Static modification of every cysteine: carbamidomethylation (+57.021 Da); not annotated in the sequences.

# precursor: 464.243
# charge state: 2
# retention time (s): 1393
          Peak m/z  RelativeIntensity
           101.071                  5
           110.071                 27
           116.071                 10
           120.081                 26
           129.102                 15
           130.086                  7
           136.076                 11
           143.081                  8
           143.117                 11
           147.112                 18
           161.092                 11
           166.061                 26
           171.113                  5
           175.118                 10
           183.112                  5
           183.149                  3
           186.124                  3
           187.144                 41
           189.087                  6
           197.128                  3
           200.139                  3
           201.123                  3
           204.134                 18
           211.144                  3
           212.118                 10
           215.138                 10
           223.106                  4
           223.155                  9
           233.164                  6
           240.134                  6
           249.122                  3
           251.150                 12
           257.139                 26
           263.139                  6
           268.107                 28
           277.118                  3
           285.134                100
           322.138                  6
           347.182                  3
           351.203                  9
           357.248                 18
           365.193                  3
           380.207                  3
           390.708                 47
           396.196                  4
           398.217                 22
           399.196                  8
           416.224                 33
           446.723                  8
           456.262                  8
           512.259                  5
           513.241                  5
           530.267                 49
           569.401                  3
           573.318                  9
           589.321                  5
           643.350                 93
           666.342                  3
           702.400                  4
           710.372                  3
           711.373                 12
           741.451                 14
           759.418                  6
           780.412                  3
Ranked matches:
#1 FHLNPSGR: 99%
Modified residues: none | Formula: C41H62N14O11 | Intensity explained: 54% | Backbone bonds with an ion: 5 of 7 | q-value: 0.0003 | Stretches of unproven order: P5-G7
Explained peaks: 175.118 -> y1+ | 416.224 -> y4+ | 530.267 -> y5+ | 643.350 -> y6+ | 780.412 -> y7+ | 390.708 -> y7++ | 285.134 -> b2+ | 398.217 -> b3+ | 512.259 -> b4+ | 399.196 -> y4-NH3+ | 513.241 -> y5-NH3+ | 380.207 -> b3-H2O+ | 257.139 -> a2+ | 223.155 -> internal-HL-CO | 251.150 -> internal-HL | 365.193 -> internal-HLN | 110.071 -> H immonium | 120.081 -> F immonium

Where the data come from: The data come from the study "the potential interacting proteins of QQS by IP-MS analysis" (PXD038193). Organism: Arabidopsis thaliana. Sample conditions: material: anthers; time: flower stage 12-15; genotype: wild type; extract: anti-FLAG immunoprecipitation. Digestion protease: trypsin. Spectra were recorded on LTQ using HCD fragmentation.